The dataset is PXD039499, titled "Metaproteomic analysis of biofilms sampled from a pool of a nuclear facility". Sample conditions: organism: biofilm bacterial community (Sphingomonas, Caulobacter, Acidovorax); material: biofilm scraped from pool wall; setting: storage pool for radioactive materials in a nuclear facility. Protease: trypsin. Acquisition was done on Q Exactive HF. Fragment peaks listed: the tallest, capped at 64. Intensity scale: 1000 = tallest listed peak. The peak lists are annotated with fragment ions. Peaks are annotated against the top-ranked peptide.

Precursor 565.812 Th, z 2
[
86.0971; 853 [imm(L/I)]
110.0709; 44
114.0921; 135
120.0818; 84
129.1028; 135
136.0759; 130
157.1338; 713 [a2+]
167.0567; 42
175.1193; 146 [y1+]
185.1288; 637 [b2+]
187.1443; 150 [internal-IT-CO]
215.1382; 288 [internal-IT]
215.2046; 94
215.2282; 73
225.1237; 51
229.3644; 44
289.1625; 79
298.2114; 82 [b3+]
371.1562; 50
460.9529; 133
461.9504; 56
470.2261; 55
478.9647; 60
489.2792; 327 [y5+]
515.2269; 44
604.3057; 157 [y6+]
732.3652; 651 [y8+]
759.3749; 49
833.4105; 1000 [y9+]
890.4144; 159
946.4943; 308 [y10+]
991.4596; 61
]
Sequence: AIITGADSGIGR
Posterior probability: 0.99
PTMs: none
Formula: C47H83N15O17
Calculated mass: 1129.6091 Da
Share of listed intensity explained: 77%
Measured neutral mass: 1129.609 Da
Order not shown by the fragments: A1-I2, G5-A6, S8-G11